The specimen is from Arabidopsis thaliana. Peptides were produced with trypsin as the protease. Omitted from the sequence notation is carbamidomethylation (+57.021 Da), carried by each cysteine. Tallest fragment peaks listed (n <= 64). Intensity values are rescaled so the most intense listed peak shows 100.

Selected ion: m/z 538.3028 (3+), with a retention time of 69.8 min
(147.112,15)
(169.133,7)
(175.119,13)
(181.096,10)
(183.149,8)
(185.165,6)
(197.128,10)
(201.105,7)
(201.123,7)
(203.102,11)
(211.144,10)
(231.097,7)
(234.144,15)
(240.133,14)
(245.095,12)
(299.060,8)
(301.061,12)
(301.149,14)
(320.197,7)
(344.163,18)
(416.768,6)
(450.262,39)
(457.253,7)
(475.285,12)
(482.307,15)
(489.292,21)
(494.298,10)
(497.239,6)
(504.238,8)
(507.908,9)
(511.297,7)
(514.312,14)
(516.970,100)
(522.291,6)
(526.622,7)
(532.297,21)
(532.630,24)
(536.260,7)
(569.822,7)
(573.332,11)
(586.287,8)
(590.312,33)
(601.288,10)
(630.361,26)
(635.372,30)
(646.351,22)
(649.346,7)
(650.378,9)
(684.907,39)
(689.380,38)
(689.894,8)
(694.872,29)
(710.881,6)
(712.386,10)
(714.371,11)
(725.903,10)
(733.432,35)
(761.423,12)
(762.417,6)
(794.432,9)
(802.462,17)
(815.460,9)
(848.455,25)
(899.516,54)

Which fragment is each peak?
parent-CH4SO^3+: 516.97
y8: 899.52
y12^2+: 684.91
y8^2+: 450.26
y6: 689.38
y13^2+: 733.43
y5: 590.31
y11^2+: 635.37
parent-NH3^3+: 532.63
y13^3+: 489.29
parent-H2O^3+: 532.30
b3: 344.16
y7: 802.46
y2: 234.14
y1: 147.11
y9^2+: 514.31
b2: 245.10
y4: 475.29
b2-CH4SO: 181.10
internal PL: 211.14
internal PV: 197.13
internal PL-CO: 183.15
b5: 586.29
internal LS: 201.12
internal PV-CO: 169.13
b5-CH4SO: 522.29

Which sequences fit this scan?
M[Oxidation]PVLEKPLVDQLSK
Est. probability: 0.99